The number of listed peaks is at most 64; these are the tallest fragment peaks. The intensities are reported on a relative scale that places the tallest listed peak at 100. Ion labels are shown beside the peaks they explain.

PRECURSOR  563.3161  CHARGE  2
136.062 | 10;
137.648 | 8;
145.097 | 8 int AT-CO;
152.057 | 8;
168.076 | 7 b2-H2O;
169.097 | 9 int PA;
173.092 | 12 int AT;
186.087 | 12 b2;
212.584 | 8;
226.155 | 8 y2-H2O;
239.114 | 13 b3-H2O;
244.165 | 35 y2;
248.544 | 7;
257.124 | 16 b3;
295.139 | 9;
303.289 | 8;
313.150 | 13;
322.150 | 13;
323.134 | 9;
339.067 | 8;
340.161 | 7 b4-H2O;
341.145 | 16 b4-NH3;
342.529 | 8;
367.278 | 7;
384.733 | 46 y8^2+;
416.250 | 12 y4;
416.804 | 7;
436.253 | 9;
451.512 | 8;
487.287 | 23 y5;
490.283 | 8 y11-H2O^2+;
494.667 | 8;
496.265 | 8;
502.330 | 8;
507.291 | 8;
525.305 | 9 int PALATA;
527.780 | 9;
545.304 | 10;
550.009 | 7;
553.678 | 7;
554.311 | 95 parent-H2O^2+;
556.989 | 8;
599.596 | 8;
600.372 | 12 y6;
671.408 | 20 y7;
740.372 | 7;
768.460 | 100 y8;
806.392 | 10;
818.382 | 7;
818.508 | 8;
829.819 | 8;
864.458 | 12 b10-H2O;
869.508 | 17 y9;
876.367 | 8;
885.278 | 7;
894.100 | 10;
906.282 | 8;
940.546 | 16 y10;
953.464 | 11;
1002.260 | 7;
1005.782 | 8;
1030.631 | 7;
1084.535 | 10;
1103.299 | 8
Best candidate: QGATPALATAPK (0.99)
Mods: none | Monoisotopic mass: 1124.6190 Da | Mass error: -1.2 ppm | Intensity explained: 60% | Source protein: Nop domain-containing protein (CHLRE_10g441400v5, A0A2K3DAI9) | Protein positions: 423-434 | Taxon: Chlamydomonas reinhardtii | Observed mass: 1124.618 Da | Residues whose order the peaks leave open: Q1-G2, T9-A10, P11-K12

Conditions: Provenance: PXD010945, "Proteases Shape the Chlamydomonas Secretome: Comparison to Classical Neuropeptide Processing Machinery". The sample analysed here came from Chlamydomonas reinhardtii. Recorded for this sample: material: soluble secretome of mating gametes; extract: SDS-PAGE gel slice, tryptic digest. Proteins were proteolysed with trypsin. MS instrument: Orbitrap Fusion.